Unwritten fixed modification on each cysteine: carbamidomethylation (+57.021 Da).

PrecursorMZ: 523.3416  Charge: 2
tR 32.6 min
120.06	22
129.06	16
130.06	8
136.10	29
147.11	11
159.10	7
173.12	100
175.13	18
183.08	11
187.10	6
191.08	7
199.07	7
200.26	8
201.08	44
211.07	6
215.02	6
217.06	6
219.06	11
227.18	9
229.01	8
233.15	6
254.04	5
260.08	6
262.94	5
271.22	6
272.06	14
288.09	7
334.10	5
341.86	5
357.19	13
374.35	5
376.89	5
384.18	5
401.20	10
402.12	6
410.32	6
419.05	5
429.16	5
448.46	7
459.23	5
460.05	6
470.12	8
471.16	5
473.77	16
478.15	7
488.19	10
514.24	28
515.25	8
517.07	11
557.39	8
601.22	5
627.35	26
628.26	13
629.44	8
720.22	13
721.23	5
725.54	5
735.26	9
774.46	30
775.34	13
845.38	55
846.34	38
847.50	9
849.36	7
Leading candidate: SIAFIILIR 99%
Calculated monoisotopic mass: 1044.6696 Da
Mass error: -0.9 ppm
Intensity explained: 50%
Backbone bonds with an ion: 6 of 8
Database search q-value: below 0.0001
Residues whose order the peaks leave open: S1-I2
Peak assignments:
m/z 175.13: y1
m/z 288.09: y2
m/z 401.20: y3
m/z 774.46: y6
m/z 845.38: y7
m/z 201.08: b2
m/z 272.06: b3
m/z 419.05: b4
m/z 384.18: y3-17
m/z 183.08: b2-18
m/z 254.04: b3-18
m/z 173.12: a2
m/z 627.35: y5 or b6-18
m/z 120.06: immonium F
m/z 775.34: y6 isotope
m/z 846.34: y7 isotope

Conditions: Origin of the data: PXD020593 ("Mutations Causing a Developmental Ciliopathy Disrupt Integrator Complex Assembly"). Species in the dataset: Drosophila melanogaster and Homo sapiens. Proteolytic enzyme: trypsin. The instrument used was Orbitrap Fusion. Fragment masses are of low resolution, good to about 0.5 m/z.